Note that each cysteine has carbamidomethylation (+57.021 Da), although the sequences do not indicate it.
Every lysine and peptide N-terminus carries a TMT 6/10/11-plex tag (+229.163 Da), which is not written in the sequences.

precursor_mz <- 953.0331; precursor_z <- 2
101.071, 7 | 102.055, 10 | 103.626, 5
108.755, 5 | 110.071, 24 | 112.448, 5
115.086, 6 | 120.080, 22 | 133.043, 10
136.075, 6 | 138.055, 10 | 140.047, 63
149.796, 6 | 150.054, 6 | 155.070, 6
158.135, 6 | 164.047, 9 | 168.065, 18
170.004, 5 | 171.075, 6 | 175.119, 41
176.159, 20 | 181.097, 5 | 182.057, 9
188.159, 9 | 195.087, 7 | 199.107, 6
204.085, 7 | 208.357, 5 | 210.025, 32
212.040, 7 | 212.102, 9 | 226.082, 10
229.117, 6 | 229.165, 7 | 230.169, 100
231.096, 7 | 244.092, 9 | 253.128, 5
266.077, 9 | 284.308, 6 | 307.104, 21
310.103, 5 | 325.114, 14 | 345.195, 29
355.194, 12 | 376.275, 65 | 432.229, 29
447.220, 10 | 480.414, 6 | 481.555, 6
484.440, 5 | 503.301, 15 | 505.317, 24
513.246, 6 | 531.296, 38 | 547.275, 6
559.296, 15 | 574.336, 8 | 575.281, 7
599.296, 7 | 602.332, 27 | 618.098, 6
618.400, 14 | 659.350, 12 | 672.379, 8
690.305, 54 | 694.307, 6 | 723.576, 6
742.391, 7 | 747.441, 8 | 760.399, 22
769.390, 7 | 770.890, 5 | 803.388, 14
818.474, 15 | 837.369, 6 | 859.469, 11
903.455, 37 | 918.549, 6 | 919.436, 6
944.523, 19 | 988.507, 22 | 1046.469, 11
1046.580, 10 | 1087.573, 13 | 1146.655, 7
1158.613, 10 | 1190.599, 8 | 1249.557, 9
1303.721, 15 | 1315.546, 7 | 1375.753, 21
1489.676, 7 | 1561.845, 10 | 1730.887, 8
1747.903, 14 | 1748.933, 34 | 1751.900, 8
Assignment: DSVAGTVEVAEIEK
Match confidence: 99%
Other candidates: none
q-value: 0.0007; Taxon: Nematostella vectensis; Observed mass: 1904.052 Da
Assigned peaks:
- immonium E, 102.055
- whole tag, 230.169
- b1, 345.195
- y1, 376.275
- b2, 432.229
- a3, 503.301
- y2, 505.317
- b3, 531.296
- a4, 574.336
- b4, 602.332
- y3, 618.400
- b5, 659.350
- b6-H2O, 742.391
- y4, 747.441
- b6, 760.399
- y5, 818.474
- b7, 859.469
- precursor-NH3(2+), 944.523
- b8, 988.507
- y7, 1046.580
- b9, 1087.573
- b10, 1158.613
- y10, 1303.721

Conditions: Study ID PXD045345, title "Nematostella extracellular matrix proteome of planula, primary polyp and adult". Sample organism: Nematostella vectensis. Recorded for this sample: material: decellularized mesoglea (extracellular matrix). The protease here was trypsin. Instrument: Q Exactive.